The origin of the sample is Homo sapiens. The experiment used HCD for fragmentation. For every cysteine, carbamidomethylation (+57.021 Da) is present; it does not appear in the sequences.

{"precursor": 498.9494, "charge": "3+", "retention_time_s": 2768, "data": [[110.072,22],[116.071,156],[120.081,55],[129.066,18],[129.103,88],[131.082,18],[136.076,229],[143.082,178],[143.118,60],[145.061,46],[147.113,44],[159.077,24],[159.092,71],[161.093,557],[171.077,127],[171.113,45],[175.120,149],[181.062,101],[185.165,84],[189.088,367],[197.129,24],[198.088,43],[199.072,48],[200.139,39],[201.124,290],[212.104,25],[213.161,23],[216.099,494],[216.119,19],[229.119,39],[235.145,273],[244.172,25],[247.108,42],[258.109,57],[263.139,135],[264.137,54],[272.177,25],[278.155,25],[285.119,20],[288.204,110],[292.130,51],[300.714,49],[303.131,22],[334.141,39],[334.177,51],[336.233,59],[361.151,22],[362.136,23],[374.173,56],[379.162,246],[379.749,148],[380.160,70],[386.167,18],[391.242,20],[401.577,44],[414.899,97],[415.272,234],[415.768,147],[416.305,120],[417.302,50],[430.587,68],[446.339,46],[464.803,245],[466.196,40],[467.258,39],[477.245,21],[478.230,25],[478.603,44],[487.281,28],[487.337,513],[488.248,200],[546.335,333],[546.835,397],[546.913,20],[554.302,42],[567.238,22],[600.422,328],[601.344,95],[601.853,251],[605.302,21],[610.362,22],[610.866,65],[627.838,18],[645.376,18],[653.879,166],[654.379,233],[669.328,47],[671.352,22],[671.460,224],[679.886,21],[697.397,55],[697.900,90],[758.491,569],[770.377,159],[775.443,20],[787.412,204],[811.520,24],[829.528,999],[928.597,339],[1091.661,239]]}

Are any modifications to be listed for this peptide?
None.

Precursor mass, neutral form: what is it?
It comes to 1493.826 Da, via (m/z − 1.00728) × 3.

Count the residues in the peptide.
Number of residues: 14.

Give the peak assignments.
131.082 [AS-CO internal], 136.076 [immonium Y], 143.118 [VA-CO internal], 159.077 [AS internal], 161.093 [a2+], 171.077 [b2-H2O+], 171.113 [VA internal], 189.088 [b2+], 198.088 [SQ-H2O internal], 200.139 [y3-NH3++], 216.099 [SQ internal], 235.145 [YV-CO internal], 244.172 [y4++], 258.109 [b3-H2O+], 263.139 [YV internal], 264.137 [QY-CO internal], 285.119 [SSQ-H2O internal], 288.204 [y2+], 292.130 [QY internal], 300.714 [y5++], 303.131 [SSQ internal], 334.177 [YVA internal], 336.233 [y6++], 361.151 [SQY-H2O internal], 379.162 [SQY internal], 379.749 [y7++], 386.167 [b4-H2O+], 415.272 [y8++], 464.803 [y9++], 466.196 [SSQY internal], 478.230 [SQYV internal], 487.337 [y4+], 546.335 [y10++], 546.835 [y10++ isotope], 567.238 [b5+], 600.422 [y5+], 601.853 [y11-NH3++], 610.362 [y11++], 653.879 [y12++], 654.379 [y12++ isotope], 671.460 [y6+], 697.397 [y13++], 697.900 [y13++ isotope], 758.491 [y7+], 811.520 [y8-H2O+], 829.528 [y8+], 928.597 [y9+], 1091.661 [y10+]

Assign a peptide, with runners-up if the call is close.
TSSQYVASAIAKRI (confidence 99%)

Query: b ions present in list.
b2 and b5.

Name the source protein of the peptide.
Protein cordon-bleu (COBL, O75128), residues 863 to 876.

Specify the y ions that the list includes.
y2, y4, y5, y6, y7, y8, y9, y10, y11, y12 and y13.

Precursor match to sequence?
Compared with the calculated m/z (498.9473), the error amounts to +4.1 ppm.